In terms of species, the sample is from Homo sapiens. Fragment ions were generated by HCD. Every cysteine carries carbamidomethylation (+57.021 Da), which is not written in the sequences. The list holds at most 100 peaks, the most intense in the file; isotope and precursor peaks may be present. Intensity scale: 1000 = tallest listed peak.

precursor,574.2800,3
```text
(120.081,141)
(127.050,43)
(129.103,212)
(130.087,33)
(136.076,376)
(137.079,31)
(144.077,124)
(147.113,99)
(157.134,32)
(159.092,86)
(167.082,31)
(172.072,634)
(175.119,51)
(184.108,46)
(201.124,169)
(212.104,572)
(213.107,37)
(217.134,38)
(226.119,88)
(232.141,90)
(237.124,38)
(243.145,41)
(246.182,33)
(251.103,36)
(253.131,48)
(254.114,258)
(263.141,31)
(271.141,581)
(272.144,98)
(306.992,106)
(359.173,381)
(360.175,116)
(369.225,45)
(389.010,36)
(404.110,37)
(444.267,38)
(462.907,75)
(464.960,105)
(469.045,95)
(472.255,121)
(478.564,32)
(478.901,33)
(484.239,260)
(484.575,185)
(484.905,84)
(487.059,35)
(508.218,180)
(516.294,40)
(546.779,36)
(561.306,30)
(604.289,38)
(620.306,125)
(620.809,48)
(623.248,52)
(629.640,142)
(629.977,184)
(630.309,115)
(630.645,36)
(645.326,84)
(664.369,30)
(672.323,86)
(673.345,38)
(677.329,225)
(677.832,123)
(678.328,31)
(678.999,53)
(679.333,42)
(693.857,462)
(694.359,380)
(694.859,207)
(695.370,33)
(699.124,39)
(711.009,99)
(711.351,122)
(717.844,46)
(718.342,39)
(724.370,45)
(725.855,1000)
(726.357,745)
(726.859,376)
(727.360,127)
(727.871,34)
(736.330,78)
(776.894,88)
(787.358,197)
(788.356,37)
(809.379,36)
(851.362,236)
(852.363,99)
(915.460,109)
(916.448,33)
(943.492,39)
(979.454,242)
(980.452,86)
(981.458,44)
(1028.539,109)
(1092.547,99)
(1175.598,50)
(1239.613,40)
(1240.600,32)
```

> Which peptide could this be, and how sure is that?
NGVPNFLKDMARACQ, probability 99%

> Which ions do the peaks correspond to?
immonium F	120.081
a2	144.077
b2	172.072
a3	243.145
b3-H2O	253.131
b3-NH3	254.114
b3	271.141
b3 13C	272.144
internal PNF	359.173
internal PNF 13C	360.175
y12+++	484.239
y12+++ 13C	484.575
y12+++ 13C2	484.905
y9++	546.779
y10++	620.306
y10++ 13C	620.809
y11++	677.329
y11++ 13C	677.832
y11++ 13C2	678.328
b7-H2O	724.370
y12++	725.855
y12++ 13C	726.357
y12++ 13C2	726.859
y12++ 13C3	727.360
y6	736.330
y7	851.362
y7 13C	852.363
y8	979.454
y8 13C	980.452
y8 13C2	981.458
y9	1092.547
y10	1239.613